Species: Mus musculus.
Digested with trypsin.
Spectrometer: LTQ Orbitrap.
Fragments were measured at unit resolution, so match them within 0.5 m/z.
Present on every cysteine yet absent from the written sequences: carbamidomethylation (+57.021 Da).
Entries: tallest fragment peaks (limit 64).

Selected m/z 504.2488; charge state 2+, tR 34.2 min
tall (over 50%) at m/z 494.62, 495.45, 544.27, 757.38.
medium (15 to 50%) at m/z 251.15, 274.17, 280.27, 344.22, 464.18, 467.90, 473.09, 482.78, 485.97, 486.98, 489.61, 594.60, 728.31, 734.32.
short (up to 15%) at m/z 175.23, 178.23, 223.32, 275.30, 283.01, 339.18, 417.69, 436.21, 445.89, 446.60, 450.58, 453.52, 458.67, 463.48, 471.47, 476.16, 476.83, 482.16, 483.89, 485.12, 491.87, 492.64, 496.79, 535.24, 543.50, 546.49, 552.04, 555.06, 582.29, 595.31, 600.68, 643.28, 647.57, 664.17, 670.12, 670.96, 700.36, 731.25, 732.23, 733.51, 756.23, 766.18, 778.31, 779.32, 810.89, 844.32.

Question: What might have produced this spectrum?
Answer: YSGGVAEYR[+6.0201]
Confidence in the match: almost certain, 99%
Competing matches: nothing close

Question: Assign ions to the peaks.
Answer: y4 (544.27); y7 (757.38); b5 (464.18); b2 (251.15); y2 (344.22); y3 (473.09); a5 (436.21); b7 (664.17); y8 (844.32); y5 (643.28); b6 (535.24); y6 (700.36)

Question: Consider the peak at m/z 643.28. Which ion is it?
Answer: m/z 643.28: y5, the last 5 residues (VAEYR), charge 1+.

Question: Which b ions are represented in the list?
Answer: b2, b5, b6 and b7.